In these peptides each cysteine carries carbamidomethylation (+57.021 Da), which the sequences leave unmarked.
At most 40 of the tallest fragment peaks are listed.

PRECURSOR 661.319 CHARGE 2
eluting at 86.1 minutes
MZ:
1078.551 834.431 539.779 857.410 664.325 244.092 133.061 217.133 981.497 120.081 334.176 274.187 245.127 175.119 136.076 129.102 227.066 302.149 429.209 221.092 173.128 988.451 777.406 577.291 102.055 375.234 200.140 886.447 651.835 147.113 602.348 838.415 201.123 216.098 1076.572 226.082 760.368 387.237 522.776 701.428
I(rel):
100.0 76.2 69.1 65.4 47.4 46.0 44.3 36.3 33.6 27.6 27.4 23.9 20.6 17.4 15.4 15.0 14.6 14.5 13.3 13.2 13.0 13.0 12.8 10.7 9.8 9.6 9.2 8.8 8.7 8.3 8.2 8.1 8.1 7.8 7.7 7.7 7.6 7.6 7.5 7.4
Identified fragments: 1078.551 y10+, 834.431 y8+, 539.779 y10++, 664.325 y6+, 244.092 b2+, 217.133 internal PF-CO, 981.497 y9+, 120.081 imm. F, 245.127 internal PF, 175.119 y1+, 227.066 b2-NH3+, 302.149 internal PFG, 173.128 internal LS-CO, 777.406 y7+, 577.291 y5+, 375.234 y3+, 201.123 internal LS, 216.098 a2+, 226.082 b2-H2O+
Candidate: DQPFGLSSDISR 99%
Modifications: none | Monoisotopic mass: 1320.6310 Da | Source protein: DAC domain-containing protein (RL4675, Q1MA82) | Neutral mass: 1320.623 Da | Order not shown by the fragments: D1-Q2, S8-D9, I10-S11

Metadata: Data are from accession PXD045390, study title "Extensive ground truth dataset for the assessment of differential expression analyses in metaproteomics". Proteins were proteolysed with trypsin. Run on Orbitrap Exploris 480, fragmented with HCD.